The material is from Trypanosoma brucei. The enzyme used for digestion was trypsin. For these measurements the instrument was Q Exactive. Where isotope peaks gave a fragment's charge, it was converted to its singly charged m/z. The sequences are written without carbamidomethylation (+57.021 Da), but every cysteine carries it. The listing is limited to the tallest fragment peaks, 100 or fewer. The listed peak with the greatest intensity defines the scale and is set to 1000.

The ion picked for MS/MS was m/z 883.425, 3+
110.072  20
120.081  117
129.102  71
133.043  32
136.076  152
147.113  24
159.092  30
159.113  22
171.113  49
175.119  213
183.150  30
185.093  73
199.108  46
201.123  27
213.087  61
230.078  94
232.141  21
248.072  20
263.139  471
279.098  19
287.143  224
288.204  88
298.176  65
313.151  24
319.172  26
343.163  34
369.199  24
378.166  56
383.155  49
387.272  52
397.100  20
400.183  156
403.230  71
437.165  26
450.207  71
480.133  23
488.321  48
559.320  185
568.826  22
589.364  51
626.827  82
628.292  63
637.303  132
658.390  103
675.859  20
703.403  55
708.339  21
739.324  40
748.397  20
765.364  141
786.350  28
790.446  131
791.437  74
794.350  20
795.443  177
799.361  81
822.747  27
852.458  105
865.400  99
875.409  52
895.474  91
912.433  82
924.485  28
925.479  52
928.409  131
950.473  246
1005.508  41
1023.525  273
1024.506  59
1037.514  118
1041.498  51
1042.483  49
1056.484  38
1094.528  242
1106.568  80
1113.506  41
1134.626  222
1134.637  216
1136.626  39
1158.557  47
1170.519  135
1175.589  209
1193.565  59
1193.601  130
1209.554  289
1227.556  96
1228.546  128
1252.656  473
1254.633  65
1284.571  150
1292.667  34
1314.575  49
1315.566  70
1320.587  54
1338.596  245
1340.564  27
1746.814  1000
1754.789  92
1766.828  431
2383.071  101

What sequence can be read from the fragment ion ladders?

Precursor m/z = 883.425, charge = 3+, neutral mass = 2647.253 Da.

y series | from C-terminus | start H2O + H+ (19.018):
y1 175.119: +156.101 = R
y2 288.204: +113.085 = L/I
y3 387.272: +99.068 = V
y4 488.321: +101.049 = T
y5 589.364: +101.043 = T
y6 703.403: +114.039 = N
y7 790.446: +87.043 = S
y8 950.473: +160.027 = C(+57.02)
y9 1037.514: +87.041 = S
y10 1094.528: +57.014 = G
y11 1209.554: +115.026 = D
y12 1338.596: +129.042 = E
From the last y ion to the whole peptide (MH+): 1309.66 = a gap, left open

b ladder, starting at 1.007 for a proton, read from the N-terminus:
b2 199.108: +198.101 = a gap that may be P + T (this step gives no order)
b3 298.176: +99.068 = V
b 748.397: +450.221 = a gap, left open
b 895.474: +147.077 = F
b 1023.525: +128.051 = Q

From b 1023.525, y 1338.596 and the neutral mass: 287.15 = a gap that may be M + R, or T + W (this step gives no order)

What the steps support is [198.101]V[450.221]FQ[287.15]EDGSCSNTTVLR; they leave the rest open. I and L are not distinguished.

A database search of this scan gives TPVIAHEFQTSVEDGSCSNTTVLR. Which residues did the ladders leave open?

198.101 = TP (calculated 198.100)
450.221 = IAHE (calculated 450.223)
287.15 = TSV (calculated 287.148)
Whole peptide: calculated 2647.255 Da, measured 2647.253.

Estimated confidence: almost certain
Peak identities: 175.119 = y1 +R; 288.204 = y2 +L; 387.272 = y3 +V; 488.321 = y4 +T; 589.364 = y5 +T; 703.403 = y6 +N; 790.446 = y7 +S; 950.473 = y8 +C; 1037.514 = y9 +S; 1094.528 = y10 +G; 1209.554 = y11 +D; 1338.596 = y12 +E; 199.108 = b2 +TP; 298.176 = b3 +V; 748.397 = b7; 895.474 = b8 +F; 1023.525 = b9 +Q; 1320.587 = y12-18; 1005.508 = b9-18; 1106.568 = b10-18; 1193.601 = b11-18; 1292.667 = b12-18; 171.113 = a2; 110.072 = imm(H); 120.081 = imm(F); 133.043 = imm(C(cam))